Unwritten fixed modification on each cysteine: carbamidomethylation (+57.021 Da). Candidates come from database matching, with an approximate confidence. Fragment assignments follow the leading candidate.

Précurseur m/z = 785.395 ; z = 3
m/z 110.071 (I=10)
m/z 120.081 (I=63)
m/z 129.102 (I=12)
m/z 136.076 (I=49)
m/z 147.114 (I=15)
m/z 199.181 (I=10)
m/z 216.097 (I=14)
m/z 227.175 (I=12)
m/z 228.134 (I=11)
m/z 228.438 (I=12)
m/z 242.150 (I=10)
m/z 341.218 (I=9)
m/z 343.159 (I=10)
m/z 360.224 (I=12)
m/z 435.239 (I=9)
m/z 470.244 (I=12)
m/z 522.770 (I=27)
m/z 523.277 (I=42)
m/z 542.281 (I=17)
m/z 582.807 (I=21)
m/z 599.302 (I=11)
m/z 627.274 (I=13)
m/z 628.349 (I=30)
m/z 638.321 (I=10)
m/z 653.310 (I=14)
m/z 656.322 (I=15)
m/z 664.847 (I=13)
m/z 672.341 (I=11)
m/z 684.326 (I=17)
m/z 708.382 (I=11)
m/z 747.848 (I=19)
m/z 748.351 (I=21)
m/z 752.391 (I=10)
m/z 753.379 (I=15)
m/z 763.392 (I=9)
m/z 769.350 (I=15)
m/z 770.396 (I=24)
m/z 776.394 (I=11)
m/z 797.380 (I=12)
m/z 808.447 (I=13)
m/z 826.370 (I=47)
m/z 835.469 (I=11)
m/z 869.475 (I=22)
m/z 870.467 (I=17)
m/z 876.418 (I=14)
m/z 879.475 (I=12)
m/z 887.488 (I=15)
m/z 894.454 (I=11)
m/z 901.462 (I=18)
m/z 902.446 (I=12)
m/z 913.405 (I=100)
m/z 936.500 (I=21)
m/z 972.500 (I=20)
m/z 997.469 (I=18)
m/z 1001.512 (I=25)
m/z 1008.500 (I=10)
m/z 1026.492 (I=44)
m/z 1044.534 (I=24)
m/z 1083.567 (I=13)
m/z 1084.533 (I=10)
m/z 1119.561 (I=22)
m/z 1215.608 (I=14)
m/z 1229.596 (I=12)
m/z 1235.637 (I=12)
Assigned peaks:
147.114: y1 +K
360.224: y3 +NV
523.277: y4 +Y
638.321: y5 +D
769.350: y6 +M
826.370: y7 +G
913.405: y8 +S
1026.492: y9 +L
228.134: b3 +VGA
343.159: b4 +D
770.396: b8
869.475: b9 +V
1215.608: b12 +MTN
1008.500: y9-H2O
1119.561: y21-NH3++
752.391: b8-H2O
753.379: b8-NH3
1083.567: b11-H2O
1084.533: b11-NH3
129.102: a2
199.181: LL-CO internal
216.097: NT internal
227.175: LL internal
341.218: NLL internal
136.076: Y immonium
Interpretation: VGADVNTIVMTNLLSGMDYNVK, 99%
Theoretical neutral mass: 2353.1658 Da
Explained intensity: 46%
Bonds covered: 13 of 21
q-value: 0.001
Protein: Collagen alpha-1(XIV) chain (Col14a1, A6HRH1)
Position in protein: 875-896
Taxon: Rattus norvegicus
Specificity: one end was not made by the enzyme

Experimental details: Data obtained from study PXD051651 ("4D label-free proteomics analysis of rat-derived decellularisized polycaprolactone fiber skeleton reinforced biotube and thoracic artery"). The sample was obtained from Rattus norvegicus. The sample: material: decellularized polycaprolactone fiber reinforced biotube. Proteins were cut into peptides with trypsin. Acquisition details: instrument Orbitrap Fusion, fragmentation HCD.